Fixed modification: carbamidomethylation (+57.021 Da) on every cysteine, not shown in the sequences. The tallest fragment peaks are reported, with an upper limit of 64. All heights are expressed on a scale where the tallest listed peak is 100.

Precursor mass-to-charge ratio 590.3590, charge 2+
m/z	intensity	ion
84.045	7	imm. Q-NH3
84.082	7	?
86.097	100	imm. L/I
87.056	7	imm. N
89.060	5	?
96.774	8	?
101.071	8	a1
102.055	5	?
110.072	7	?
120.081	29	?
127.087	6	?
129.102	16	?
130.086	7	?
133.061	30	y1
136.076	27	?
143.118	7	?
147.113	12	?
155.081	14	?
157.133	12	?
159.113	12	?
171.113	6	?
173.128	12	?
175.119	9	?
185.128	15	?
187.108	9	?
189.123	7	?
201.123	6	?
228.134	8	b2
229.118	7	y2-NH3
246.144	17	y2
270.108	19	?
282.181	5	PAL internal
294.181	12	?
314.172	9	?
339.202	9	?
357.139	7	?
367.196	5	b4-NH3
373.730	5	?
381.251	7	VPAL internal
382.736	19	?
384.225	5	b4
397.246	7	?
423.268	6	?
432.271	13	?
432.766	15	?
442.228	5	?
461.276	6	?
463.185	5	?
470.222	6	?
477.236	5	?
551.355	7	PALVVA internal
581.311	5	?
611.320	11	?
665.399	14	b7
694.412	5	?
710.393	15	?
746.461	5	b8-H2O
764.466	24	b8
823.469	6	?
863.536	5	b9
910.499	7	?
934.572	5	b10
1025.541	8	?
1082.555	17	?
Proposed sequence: QVGVPALVVALN [confident]
Modifications: none
Molecular formula: C54H94N14O15
Theoretical neutral mass: 1178.7023 Da
Error: +1.0 ppm
Bonds covered: 7 of 11
Precursor neutral mass: 1178.703 Da
Residues the ladder does not order: Q1-V2, G3-V4, P5-L7

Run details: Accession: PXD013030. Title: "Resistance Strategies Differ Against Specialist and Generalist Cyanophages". Sample details: organism: Synechococcus; treatment: cyanophage infection. Proteolytic enzyme: trypsin. Note that the data were acquired on Q Exactive with HCD fragmentation.